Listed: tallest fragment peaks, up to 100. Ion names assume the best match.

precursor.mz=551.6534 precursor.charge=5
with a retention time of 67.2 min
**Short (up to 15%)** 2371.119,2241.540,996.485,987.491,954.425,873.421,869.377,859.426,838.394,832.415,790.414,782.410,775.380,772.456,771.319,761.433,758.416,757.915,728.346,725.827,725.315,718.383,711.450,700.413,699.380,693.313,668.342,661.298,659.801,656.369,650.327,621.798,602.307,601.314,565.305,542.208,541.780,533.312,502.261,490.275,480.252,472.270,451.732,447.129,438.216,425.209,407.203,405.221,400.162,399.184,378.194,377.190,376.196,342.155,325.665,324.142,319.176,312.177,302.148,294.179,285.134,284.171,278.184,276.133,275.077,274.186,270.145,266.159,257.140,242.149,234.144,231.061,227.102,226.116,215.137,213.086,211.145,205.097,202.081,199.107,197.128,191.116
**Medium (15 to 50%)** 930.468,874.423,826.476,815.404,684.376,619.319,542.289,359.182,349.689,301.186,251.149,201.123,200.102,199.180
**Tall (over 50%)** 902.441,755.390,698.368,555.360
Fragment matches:
251.15: b2
325.67: b6²⁺
359.18: y2-H2O
377.19: y2
399.18: b7²⁺
407.20: b4-H2O
425.21: b4
490.28: y3
601.31: y4-H2O
619.32: y4
650.33: b6
659.80: b12²⁺
718.38: y5
725.32: b13²⁺
815.40: y7-NH3
832.42: y7
902.44: y8-NH3
First choice: LHSSPQM(+15.99)AAQHNMVDDGSGGVEIW(+15.99)R (confidence 0.40)

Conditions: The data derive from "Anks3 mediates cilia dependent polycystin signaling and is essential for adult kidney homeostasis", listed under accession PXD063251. This sample is of Mus musculus origin. Experimental condition: strain: Pkd1 flox/flox; Pax8rtTA; TetOCre; material: primary kidney cell culture; extract: anti-Anks3 immunoprecipitate, 75 kDa gel band. Peptides were produced with trypsin as the protease. Data acquired on Q Exactive Plus.